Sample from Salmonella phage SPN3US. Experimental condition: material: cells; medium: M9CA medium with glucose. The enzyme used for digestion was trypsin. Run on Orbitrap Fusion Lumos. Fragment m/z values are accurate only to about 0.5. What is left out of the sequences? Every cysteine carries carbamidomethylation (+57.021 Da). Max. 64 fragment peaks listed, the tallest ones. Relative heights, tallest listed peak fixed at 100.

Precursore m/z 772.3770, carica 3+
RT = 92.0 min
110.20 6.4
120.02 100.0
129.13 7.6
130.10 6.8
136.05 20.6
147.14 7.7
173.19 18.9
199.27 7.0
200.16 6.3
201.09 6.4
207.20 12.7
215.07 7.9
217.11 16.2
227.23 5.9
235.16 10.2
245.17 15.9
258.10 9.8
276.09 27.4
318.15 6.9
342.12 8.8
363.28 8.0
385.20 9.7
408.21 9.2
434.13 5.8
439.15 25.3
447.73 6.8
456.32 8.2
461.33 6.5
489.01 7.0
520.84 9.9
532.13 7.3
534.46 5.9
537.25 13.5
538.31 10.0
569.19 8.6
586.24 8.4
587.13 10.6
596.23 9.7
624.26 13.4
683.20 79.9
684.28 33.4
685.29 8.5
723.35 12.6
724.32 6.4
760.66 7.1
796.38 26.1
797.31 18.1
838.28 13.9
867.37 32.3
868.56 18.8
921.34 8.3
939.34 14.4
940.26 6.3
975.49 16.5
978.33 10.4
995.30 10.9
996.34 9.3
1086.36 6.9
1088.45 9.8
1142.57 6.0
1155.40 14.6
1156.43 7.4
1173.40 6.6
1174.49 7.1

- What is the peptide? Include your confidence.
  GCVHGLVDTFSFQALPFYEK, 99%

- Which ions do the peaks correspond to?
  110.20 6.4 none
120.02 100.0 F immonium
129.13 7.6 none
130.10 6.8 none
136.05 20.6 Y immonium
147.14 7.7 y1
173.19 18.9 none
199.27 7.0 none
200.16 6.3 none
201.09 6.4 none
207.20 12.7 none
215.07 7.9 none
217.11 16.2 none
227.23 5.9 none
235.16 10.2 none
245.17 15.9 none
258.10 9.8 y2-H2O
276.09 27.4 y2
318.15 6.9 none
342.12 8.8 y5 2+
363.28 8.0 none
385.20 9.7 none
408.21 9.2 none
434.13 5.8 y7 2+
439.15 25.3 y3
447.73 6.8 none
456.32 8.2 none
461.33 6.5 none
489.01 7.0 none
520.84 9.9 none
532.13 7.3 none
534.46 5.9 none
537.25 13.5 none
538.31 10.0 none
569.19 8.6 y4-NH3
586.24 8.4 y4
587.13 10.6 b11 2+
596.23 9.7 a6
624.26 13.4 b6
683.20 79.9 y5
684.28 33.4 y5 isotope
685.29 8.5 none
723.35 12.6 b7
724.32 6.4 b7 isotope
760.66 7.1 none
796.38 26.1 y6
797.31 18.1 none
838.28 13.9 b8
867.37 32.3 y7
868.56 18.8 y7 isotope
921.34 8.3 b9-H2O
939.34 14.4 b9
940.26 6.3 b9 isotope
975.49 16.5 none
978.33 10.4 y8-NH3
995.30 10.9 y8
996.34 9.3 none
1086.36 6.9 b10
1088.45 9.8 none
1142.57 6.0 y9
1155.40 14.6 b11-H2O
1156.43 7.4 b11-H2O isotope
1173.40 6.6 b11
1174.49 7.1 none

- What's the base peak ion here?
  What appears at m/z 120.02 is F immonium, namely the immonium ion of phenylalanine.